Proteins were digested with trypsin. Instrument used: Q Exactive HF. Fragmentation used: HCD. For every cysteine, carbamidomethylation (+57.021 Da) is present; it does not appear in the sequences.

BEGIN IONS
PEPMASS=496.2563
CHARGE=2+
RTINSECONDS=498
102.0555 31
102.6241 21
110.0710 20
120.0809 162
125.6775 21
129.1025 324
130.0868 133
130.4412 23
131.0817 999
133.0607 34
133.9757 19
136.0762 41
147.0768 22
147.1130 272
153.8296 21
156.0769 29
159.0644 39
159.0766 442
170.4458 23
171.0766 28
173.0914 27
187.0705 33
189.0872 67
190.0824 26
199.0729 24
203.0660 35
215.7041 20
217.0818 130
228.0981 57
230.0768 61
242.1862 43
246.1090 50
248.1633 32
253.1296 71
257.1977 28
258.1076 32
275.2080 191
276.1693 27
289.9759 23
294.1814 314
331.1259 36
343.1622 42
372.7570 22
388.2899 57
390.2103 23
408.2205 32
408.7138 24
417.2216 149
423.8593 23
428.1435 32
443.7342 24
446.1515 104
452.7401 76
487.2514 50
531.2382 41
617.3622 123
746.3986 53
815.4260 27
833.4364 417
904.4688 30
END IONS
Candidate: SASENDIKK
Confidence in the match: secure, 99%
Mods: none | Chemical formula: C40H70N12O17 | Theoretical neutral mass: 990.4982 Da | Error: -0.1 ppm | Matched intensity: 76% | Bond coverage: 7 of 8 | Measured neutral mass: 990.498 Da
Assigned peaks:
E immonium 102.0555
y1-H2O 129.1025
y1-NH3 130.0868
a2 131.0817
y1 147.1130
b2 159.0766
int(SE-CO) 189.0872
int(SE-H2O) 199.0729
int(SE) 217.0818
b3-H2O 228.0981
int(ND) 230.0768
int(IK) 242.1862
b3 246.1090
y2-H2O 257.1977
y2 275.2080
int(SEN) 331.1259
int(NDI) 343.1622
y3 388.2899
y7-H2O++ 408.2205
y7++ 417.2216
y8-H2O++ 443.7342
int(SEND) 446.1515
y8++ 452.7401
precursor-H2O++ 487.2514
y5 617.3622
y6 746.3986
y7-H2O 815.4260
y7 833.4364
y8 904.4688